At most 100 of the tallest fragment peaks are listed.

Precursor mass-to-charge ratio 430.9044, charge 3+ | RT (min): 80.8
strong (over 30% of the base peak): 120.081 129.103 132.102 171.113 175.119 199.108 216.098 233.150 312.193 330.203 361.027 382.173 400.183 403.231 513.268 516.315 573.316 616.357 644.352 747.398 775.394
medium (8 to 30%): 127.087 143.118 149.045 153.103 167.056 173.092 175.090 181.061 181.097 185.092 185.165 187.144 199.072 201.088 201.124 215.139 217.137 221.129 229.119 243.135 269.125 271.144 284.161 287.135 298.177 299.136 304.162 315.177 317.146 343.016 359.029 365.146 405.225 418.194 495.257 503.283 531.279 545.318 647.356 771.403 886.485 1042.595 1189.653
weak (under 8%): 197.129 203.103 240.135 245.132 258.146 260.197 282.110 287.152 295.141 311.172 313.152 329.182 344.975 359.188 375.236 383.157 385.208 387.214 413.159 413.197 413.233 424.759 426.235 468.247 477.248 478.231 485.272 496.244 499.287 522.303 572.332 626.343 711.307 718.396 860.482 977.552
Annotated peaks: 644.352 = b6, 516.315 = y4, 616.357 = a6, 403.231 = y3, 747.398 = a7, 775.394 = b7, 175.119 = y1, 120.081 = immonium F, 573.316 = b5, 647.356 = y5, 545.318 = a5, 405.225 = b3, 304.162 = y2, 1189.653 = y10, 886.485 = y8, 221.129 = a2, 287.135 = y2-NH3, 315.177 = y5-H2O++, 718.396 = y6, 485.272 = b9-H2O++, 626.343 = b6-H2O, 387.214 = b3-H2O, 240.135 = int PAA, 499.287 = y4-NH3
Best match: TFRPAAMLVER (firm)
Modified residues: none
Calculated monoisotopic mass: 1289.6914 Da
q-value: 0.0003
Neutral mass: 1289.691 Da
Order not fixed by the main ion series: F2-R3, P4-A5

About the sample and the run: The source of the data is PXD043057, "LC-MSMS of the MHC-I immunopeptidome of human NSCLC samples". Sample organism: Homo sapiens. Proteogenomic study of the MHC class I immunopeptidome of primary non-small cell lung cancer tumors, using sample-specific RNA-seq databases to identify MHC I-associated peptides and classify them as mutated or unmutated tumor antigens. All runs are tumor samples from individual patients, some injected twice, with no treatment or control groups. Recorded for this sample: material: lung tumor tissue; clinical group: non-small cell lung carcinoma; extract: MHC class I immunoprecipitation (W6/32), eluted peptides. The experiment did not involve protease digestion of the sample. The mass spectrometer was orbitrap.